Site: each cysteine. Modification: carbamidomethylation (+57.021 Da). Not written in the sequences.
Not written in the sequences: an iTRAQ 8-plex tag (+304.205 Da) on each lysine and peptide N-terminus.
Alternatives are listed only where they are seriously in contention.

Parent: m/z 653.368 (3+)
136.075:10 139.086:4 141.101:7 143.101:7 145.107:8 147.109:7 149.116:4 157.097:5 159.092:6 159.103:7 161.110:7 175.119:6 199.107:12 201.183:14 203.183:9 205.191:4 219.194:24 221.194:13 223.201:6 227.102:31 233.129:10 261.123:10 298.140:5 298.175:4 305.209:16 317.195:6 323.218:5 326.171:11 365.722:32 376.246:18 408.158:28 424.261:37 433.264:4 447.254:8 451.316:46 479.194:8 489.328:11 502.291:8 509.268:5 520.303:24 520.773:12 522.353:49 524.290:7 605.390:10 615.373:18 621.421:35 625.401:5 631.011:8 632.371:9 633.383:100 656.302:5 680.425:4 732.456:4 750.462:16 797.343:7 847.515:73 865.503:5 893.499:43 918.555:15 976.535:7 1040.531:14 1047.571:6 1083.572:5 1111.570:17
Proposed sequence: AGSLPYM(+15.99)APEVAK
Assignment confidence: 0.99
Mods: oxidation on M7 | Molecular formula: C74[13C]14H144N20[15N]2O25S | Intensity explained: 73% | Cleavages seen: 10 of 12 | Protein: Protein kinase domain-containing protein (PTTT1_LOCUS43186, A0A8J9X721) | Protein positions: 5-17 | Species: Phaeodactylum tricornutum | Residues the ladder does not order: G2-S3, P5-Y6
Annotation:
136.075 10 imm(Y)
139.086 4 ?
141.101 7 ?
143.101 7 ?
145.107 8 ?
147.109 7 ?
149.116 4 ?
157.097 5 ?
159.092 6 ?
159.103 7 ?
161.110 7 ?
175.119 6 ?
199.107 12 PE-28 internal
201.183 14 ?
203.183 9 ?
205.191 4 ?
219.194 24 ?
221.194 13 ?
223.201 6 ?
227.102 31 PE internal
233.129 10 PY-28 internal
261.123 10 PY internal
298.140 5 APE internal
298.175 4 SLP internal
305.209 16 intact tag
317.195 6 ?
323.218 5 ?
326.171 11 PEV internal
365.722 32 ?
376.246 18 b1
408.158 28 PYM(+15.99) internal
424.261 37 y5^2
433.264 4 ?
447.254 8 ?
451.316 46 y1
479.194 8 PYM(+15.99)A internal
489.328 11 ?
502.291 8 b3-18
509.268 5 ?
520.303 24 b3
520.773 12 ?
522.353 49 y2
524.290 7 y7-18^2
605.390 10 a4
615.373 18 b4-18
621.421 35 y3
625.401 5 ?
631.011 8 ?
632.371 9 ?
633.383 100 b4
656.302 5 ?
680.425 4 ?
732.456 4 y4-18
750.462 16 y4
797.343 7 ?
847.515 73 y5
865.503 5 a6
893.499 43 b6
918.555 15 y6
976.535 7 b7-64
1040.531 14 b7
1047.571 6 y7-18
1083.572 5 a8
1111.570 17 b8

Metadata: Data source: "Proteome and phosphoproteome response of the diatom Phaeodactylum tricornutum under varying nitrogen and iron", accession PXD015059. Sample species: Phaeodactylum tricornutum. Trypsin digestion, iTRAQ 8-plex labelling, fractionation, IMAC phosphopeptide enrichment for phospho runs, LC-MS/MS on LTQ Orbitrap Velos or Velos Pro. Experimental condition: material: cells. The peptides come from proteins digested with trypsin. MS instrument: LTQ Orbitrap Velos.